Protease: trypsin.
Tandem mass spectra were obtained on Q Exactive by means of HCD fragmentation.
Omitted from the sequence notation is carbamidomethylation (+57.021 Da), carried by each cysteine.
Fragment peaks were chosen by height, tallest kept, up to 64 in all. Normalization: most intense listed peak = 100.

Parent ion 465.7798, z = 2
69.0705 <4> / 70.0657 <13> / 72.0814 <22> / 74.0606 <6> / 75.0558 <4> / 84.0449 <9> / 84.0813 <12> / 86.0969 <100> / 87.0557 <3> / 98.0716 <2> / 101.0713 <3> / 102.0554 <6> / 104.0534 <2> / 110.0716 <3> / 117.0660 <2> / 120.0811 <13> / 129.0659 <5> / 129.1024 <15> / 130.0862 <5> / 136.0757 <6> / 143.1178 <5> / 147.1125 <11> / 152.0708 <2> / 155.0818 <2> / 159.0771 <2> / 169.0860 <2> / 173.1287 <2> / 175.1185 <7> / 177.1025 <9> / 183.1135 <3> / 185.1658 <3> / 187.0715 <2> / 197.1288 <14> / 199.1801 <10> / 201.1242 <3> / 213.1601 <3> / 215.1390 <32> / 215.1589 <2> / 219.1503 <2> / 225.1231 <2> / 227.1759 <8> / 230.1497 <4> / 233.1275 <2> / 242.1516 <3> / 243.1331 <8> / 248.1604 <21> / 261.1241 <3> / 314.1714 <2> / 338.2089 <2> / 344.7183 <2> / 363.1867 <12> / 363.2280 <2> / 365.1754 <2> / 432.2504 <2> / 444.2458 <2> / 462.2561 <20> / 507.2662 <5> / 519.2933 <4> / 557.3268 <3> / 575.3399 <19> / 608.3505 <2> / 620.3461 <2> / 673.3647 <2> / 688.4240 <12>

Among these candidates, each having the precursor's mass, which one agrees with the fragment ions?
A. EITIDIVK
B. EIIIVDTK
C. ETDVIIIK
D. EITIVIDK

B
Matching the b and y ions to the spectrum gives 4 for A, 8 for B, 1 for C and 4 for D.

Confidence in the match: firm
Ion assignments: [(72.0814, "imm V"), (74.0606, "imm T"), (84.0449, "imm E-H2O"), (84.0813, "imm K-NH3"), (86.0969, "imm L/I"), (102.0554, "a1"), (129.1024, "y1-H2O"), (130.0862, "y1-NH3"), (147.1125, "y1"), (185.1658, "internal IV-CO"), (199.1801, "internal II-CO"), (213.1601, "internal IV"), (215.1390, "a2"), (225.1231, "b2-H2O"), (227.1759, "internal II"), (230.1497, "y2-H2O"), (243.1331, "b2"), (248.1604, "y2"), (338.2089, "b3-H2O"), (344.7183, "y6++"), (363.1867, "y3"), (444.2458, "y4-H2O"), (462.2561, "y4"), (557.3268, "y5-H2O"), (575.3399, "y5"), (688.4240, "y6")]